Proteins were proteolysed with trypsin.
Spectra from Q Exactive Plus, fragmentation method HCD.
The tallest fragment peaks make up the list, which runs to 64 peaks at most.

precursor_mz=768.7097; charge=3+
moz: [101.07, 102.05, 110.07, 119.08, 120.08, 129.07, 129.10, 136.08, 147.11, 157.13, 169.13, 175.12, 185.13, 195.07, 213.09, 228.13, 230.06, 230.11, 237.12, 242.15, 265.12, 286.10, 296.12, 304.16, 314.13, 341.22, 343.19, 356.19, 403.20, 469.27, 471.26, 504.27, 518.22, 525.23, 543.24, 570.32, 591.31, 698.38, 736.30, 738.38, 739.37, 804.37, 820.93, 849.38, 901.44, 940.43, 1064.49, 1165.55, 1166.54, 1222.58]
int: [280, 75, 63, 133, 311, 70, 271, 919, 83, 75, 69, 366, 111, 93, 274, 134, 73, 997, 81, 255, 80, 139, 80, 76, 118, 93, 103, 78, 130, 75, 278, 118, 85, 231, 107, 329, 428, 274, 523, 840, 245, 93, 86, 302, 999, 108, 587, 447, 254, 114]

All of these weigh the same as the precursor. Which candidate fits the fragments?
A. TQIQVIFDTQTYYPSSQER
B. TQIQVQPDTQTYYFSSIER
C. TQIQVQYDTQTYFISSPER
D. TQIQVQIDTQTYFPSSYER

Answer: B, TQIQVQPDTQTYYFSSIER.

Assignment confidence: 99%
Annotated peaks: 101.07 is imm Q, 102.05 is imm E, 120.08 is imm F, 136.08 is imm Y, 175.12 is y1, 213.09 is b2-NH3, 228.13 is int(QV), 230.11 is b2, 237.12 is int(TY-CO), 242.15 is int(QI), 265.12 is int(TY), 296.12 is int(PDT-H2O), 304.16 is y2, 314.13 is int(PDT), 341.22 is int(IQV), 343.19 is b3, 356.19 is int(QVQ), 469.27 is int(QIQV), 471.26 is b4, 504.27 is y4, 543.24 is int(PDTQT), 570.32 is b5, 591.31 is y5, 698.38 is b6, 738.38 is y6, 901.44 is y7, 1064.49 is y8, 1165.55 is y9